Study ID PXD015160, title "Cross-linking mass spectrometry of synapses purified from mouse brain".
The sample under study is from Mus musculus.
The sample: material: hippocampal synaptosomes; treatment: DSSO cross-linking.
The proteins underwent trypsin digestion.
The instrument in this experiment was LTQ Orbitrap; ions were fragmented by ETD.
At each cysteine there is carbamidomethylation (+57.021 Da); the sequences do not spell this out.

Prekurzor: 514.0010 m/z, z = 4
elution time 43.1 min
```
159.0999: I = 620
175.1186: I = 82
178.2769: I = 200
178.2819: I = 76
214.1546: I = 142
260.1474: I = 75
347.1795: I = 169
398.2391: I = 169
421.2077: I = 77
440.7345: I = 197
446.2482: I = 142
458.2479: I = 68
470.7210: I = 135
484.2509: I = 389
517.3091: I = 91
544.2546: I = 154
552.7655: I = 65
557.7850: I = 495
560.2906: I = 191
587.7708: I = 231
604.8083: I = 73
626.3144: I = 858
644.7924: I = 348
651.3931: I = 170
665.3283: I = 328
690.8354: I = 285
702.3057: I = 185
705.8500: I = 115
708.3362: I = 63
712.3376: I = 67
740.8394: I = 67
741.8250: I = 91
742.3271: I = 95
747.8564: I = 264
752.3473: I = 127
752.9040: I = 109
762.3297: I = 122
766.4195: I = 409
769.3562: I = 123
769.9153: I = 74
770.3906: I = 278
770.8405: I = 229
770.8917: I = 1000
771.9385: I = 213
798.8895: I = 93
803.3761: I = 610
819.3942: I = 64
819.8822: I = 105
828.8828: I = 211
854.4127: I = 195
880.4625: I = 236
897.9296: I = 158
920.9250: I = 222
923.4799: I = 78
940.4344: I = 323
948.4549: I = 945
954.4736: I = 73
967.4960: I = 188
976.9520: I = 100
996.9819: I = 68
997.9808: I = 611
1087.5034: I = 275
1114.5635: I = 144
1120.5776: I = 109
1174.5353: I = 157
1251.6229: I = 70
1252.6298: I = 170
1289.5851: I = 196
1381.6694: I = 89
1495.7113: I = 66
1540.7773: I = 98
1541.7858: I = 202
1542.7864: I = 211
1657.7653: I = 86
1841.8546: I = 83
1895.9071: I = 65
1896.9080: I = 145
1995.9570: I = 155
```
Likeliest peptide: VPSPRPDNSFHENNVSTR (secure)
Modified residues: none
Molecular formula: C86H133N29O30
Monoisotopic mass: 2051.9773 Da
Cleavages seen: 14 of 17
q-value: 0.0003
Protein: Cyclin-dependent kinase-like 5 (Cdkl5, Q3UTQ8)
Protein positions: 718-735
Annotation: z1 159.0999 | y1 175.1186 | c2 214.1546 | z2 260.1474 | z3 347.1795 | c4 398.2391 | c8^2+ 440.7345 | z4 446.2482 | z8^2+ 470.7210 | c9^2+ 484.2509 | z9^2+ 544.2546 | c10^2+ 557.7850 | z5 560.2906 | z10^2+ 587.7708 | c11^2+ 626.3144 | z11^2+ 644.7924 | c6 651.3931 | c12^2+ 690.8354 | z12^2+ 702.3057 | c13^2+ 747.8564 | c7 766.4195 | z7 803.3761 | y7 819.3942 | z14^2+ 828.8828 | c15^2+ 854.4127 | c8 880.4625 | c16^2+ 897.9296 | z16^2+ 920.9250 | z8 940.4344 | c17^2+ 948.4549 | c9 967.4960 | z9 1087.5034 | c10 1114.5635 | z10 1174.5353 | c11 1251.6229 | z11+H 1289.5851 | z14+H 1657.7653 | z16+H 1841.8546 | c17 1895.9071 | c17 iso1 1896.9080